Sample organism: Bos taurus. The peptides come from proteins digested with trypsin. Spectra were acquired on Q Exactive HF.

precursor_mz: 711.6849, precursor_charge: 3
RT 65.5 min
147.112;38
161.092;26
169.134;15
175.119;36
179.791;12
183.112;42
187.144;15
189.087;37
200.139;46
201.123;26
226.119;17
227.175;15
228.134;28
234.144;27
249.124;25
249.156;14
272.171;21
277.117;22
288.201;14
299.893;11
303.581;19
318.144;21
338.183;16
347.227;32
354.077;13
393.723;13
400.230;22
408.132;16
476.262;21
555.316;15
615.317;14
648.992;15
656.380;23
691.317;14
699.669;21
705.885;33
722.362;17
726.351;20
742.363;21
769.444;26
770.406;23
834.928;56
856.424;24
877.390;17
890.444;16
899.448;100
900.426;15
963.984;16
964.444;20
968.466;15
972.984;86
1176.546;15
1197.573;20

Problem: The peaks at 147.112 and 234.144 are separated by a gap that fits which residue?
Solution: The gap equals 87.032 and corresponds to serine (S), which has a residue mass of 87.032.

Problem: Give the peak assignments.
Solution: y1+ at 147.11, y2+ at 234.14, y3+ at 347.23, y5+ at 555.32, y7+ at 769.44, y13++ at 705.89, y14++ at 770.41, y15++ at 834.93, y16++ at 899.45, y17++ at 972.98, y17+++ at 648.99, b2+ at 189.09, y4-NH3++ at 201.12, y16-H2O++ at 890.44, y17-H2O++ at 963.98, b3-H2O+ at 318.14, a2+ at 161.09, internal TF at 249.12, internal FE at 277.12

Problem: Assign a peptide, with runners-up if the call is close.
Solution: STFEEEGREIADITHALSK
Certainty: 99%